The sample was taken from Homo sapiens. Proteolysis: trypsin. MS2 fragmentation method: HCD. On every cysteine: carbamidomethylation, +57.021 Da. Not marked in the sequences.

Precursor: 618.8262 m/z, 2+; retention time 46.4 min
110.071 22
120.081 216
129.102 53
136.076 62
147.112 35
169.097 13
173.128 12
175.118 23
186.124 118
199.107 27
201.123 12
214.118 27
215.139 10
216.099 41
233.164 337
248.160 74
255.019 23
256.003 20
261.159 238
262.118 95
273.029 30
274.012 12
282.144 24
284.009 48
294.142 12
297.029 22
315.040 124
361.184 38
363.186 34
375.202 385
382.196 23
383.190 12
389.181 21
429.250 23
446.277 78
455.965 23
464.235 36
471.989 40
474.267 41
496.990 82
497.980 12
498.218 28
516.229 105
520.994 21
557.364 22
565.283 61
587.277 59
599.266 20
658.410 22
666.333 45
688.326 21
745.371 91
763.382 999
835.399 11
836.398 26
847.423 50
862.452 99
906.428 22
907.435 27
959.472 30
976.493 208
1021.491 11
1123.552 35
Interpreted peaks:
m/z 763.382: y(7)
m/z 375.202: b(3)
m/z 233.164: a(2)
m/z 261.159: b(2)
m/z 120.081: imm F
m/z 976.493: y(9)
m/z 186.124: internal NV-CO
m/z 516.229: internal PTTTD
m/z 862.452: y(8)
m/z 262.118: internal FN
m/z 745.371: y(7)-H2O
m/z 446.277: a(4)
m/z 248.160: y(2)
m/z 565.283: y(5)
m/z 129.102: y(1)-H2O
m/z 666.333: y(6)
m/z 474.267: b(4)
m/z 361.184: internal FNV
m/z 464.235: y(4)
m/z 147.112: y(1)
m/z 1123.552: y(10)
m/z 363.186: y(3)
m/z 959.472: y(9)-NH3
m/z 199.107: internal PT
m/z 214.118: internal NV
m/z 382.196: y(7)²⁺
Proposed peptide: LFNVPTTTDTK (99%)
Modified residues: none
Chemical formula: C55H89N13O19
Calculated monoisotopic mass: 1235.6398 Da
Error: -1.6 ppm
Cleavages seen: 10 of 10
Protein's organism: Homo sapiens
Neutral mass: 1235.638 Da
Stretches of unproven order: none